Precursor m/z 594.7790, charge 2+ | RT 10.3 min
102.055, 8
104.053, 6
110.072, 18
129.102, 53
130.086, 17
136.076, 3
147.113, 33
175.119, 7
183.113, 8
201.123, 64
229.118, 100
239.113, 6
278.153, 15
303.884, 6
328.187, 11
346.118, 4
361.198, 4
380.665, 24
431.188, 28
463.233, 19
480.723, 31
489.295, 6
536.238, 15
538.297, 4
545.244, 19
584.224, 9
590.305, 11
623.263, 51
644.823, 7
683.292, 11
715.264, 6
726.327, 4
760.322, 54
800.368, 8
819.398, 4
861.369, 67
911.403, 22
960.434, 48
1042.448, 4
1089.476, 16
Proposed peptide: VEVTHC(+57.02)GQMK (0.99)
Elemental formula: C48H81N15O16S2 | Bonds covered: 8 of 9 | Residues the ladder does not order: G7-Q8
Matched peaks:
- 229.118: b2
- 861.369: y7
- 201.123: a2
- 760.322: y6
- 129.102: y1-H2O
- 623.263: y5
- 960.434: y8
- 147.113: y1
- 480.723: y8^2
- 431.188: y7^2
- 380.665: y6^2
- 911.403: b8
- 545.244: y9^2
- 463.233: y4
- 110.072: immonium H
- 130.086: y1-NH3
- 1089.476: y9
- 536.238: y9-H2O^2
- 278.153: y2
- 328.187: b3
- 102.055: immonium E
- 104.053: immonium M
- 239.113: internal-TH
- 1042.448: b9
- 346.118: internal-C(+57.02)GQ
- 726.327: b6

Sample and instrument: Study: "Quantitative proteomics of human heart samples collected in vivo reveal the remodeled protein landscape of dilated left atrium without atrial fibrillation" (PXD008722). Species of origin: Homo sapiens. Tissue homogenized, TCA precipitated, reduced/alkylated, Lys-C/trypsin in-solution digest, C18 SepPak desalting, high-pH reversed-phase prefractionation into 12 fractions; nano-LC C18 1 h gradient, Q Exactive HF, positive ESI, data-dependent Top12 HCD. Experimental condition: material: right atrium biopsy; clinical group: mitral valve regurgitation; fraction: 6. The digestion used trypsin. Precursors were fragmented using HCD.